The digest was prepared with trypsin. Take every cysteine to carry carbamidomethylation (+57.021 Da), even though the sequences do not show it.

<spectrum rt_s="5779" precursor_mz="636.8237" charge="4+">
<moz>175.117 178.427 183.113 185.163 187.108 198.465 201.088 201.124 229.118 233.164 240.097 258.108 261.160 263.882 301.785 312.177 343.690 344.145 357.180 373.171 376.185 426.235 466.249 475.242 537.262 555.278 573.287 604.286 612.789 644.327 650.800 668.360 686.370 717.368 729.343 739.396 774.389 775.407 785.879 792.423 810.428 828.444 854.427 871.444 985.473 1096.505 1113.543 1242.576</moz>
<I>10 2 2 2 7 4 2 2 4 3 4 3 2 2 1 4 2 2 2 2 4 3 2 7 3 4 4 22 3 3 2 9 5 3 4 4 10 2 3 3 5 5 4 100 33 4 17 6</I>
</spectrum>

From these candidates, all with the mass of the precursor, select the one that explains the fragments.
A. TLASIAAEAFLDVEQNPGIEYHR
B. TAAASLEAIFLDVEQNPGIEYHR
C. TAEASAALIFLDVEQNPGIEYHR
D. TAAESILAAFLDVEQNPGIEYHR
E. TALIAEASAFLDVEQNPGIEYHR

D, sequence TAAESILAAFLDVEQNPGIEYHR.

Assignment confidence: secure, 99%
Interpreted peaks:
| m/z | ion |
|---|---|
| 175.117 | y1 |
| 312.177 | y2 |
| 475.242 | y3 |
| 604.286 | y4 |
| 717.368 | y5 |
| 774.389 | y6 |
| 871.444 | y7 |
| 985.473 | y8 |
| 1113.543 | y9 |
| 1242.576 | y10 |
| 373.171 | b4 |
| 573.287 | b6 |
| 686.370 | b7 |
| 828.444 | b9 |
| 1096.505 | y9-NH3 |
| 612.789 | y10-H2O 2+ |
| 555.278 | b6-H2O |
| 668.360 | b7-H2O |
| 739.396 | b8-H2O |
| 810.428 | b9-H2O |
| 183.113 | int. SI-H2O |
| 201.088 | int. AE |
| 201.124 | int. SI |
| 229.118 | int. LD |
| 233.164 | int. FL-CO |
| 240.097 | int. EQ-H2O |
| 258.108 | int. EQ |
| 261.160 | int. FL |
| 344.145 | int. DVE |
| 376.185 | int. FLD |